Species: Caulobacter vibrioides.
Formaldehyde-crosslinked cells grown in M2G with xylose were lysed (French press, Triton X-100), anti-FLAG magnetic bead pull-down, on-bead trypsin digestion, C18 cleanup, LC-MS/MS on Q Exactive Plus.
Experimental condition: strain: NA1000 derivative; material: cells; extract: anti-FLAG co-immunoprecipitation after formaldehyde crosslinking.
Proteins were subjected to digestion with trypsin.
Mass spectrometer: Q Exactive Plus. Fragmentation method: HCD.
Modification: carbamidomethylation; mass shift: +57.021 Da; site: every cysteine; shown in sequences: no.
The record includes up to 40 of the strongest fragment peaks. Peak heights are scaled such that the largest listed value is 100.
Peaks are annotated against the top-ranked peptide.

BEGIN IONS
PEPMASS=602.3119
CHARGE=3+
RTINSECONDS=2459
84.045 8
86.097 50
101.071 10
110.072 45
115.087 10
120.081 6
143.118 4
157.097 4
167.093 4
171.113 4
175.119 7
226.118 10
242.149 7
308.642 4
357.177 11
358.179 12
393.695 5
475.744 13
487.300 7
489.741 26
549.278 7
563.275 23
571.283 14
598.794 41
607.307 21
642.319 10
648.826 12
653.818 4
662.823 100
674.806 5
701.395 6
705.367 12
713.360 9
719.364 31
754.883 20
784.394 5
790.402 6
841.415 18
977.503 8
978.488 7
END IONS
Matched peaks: y_1+ +R = 175.12; y_6+ = 719.36; y_9++ +TAS = 489.74; b_2+ +QL = 242.15; a_1+ = 101.07; imm. Q-NH3 = 84.05; imm. L/I = 86.10
Top hit: QLGGSAIISTASDMQLGR (confidence 60%)
Observed mass: 1803.914 Da